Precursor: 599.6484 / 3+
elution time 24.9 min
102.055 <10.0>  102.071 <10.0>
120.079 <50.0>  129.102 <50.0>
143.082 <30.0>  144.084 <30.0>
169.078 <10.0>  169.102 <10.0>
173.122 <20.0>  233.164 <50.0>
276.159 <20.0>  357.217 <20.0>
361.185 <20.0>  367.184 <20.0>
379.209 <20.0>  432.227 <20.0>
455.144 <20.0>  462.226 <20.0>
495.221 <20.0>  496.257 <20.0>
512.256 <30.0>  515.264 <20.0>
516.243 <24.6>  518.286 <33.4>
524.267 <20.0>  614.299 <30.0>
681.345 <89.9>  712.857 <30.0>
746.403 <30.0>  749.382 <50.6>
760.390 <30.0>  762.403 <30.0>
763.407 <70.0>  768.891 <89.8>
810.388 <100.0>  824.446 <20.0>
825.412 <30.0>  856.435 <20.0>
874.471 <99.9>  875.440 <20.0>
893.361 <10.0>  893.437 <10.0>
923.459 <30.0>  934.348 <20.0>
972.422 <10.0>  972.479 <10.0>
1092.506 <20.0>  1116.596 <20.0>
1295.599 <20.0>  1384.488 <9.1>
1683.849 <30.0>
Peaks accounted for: {"imm. E": 102.055, "imm. F": 120.079, "y1-H2O+": 129.102, "a2+": 233.164, "y2+": 276.159, "y4+": 518.286, "y5+": 681.345, "b6+": 746.403, "y12-NH3++": 760.390, "y12++": 768.891, "y6+": 810.388, "b7+": 874.471, "y7+": 923.459, "b9+": 1116.596, "y10+": 1295.599, "y13+": 1683.849}
Sequence: LFLKEDQLEYLEEK
How sure: 99%
Molecular formula: C83H129N17O27
Theoretical neutral mass: 1795.9244 Da
Error: -0.6 ppm
Share of listed intensity explained: 49%
Cleavages seen: 9 of 13
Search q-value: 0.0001

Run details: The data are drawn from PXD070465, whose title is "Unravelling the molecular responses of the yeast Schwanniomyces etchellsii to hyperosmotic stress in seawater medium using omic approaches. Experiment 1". Enzyme used for proteolysis: trypsin. The peptides were measured on TripleTOF 6600+.